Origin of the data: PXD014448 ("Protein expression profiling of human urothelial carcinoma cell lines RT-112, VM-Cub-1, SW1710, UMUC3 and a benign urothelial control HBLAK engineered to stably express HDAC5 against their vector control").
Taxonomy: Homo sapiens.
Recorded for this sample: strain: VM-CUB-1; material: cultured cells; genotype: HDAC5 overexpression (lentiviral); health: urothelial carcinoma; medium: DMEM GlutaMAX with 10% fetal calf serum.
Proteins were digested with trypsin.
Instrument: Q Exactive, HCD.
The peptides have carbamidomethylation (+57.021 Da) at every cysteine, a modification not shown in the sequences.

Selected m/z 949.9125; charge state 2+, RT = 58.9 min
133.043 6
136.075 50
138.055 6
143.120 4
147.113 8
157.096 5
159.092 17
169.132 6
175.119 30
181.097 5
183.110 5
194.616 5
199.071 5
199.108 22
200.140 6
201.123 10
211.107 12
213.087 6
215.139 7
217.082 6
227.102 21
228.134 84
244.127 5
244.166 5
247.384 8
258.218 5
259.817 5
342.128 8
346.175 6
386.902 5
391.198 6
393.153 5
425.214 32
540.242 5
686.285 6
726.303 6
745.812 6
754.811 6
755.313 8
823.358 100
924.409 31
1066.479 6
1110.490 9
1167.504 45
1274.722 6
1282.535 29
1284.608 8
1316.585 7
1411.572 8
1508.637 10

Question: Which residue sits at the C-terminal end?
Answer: Residue: arginine (R).

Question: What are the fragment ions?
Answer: 136.075 immonium Y | 159.092 immonium W | 175.119 y1 | 181.097 internal TP-H2O | 199.108 internal TP | 200.140 a2 | 211.107 b2-NH3 | 227.102 internal PE | 228.134 b2 | 342.128 internal PEN[+0.9840] | 391.198 b3 | 425.214 y3 | 540.242 y4 | 726.303 y6 | 745.812 y13-H2O 2+ | 754.811 y13 2+ | 755.313 y13 2+ M+1 | 823.358 y7 | 924.409 y8 | 1110.490 y9 | 1167.504 y10 | 1282.535 y11 | 1411.572 y12 | 1508.637 y13

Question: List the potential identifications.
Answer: {"LNYPEN[+0.9840]GWTPGEDSYR": "99%"}

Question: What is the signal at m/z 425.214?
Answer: The signal at m/z 425.214 is annotated y3: the last 3 residues (SYR), charge 1+.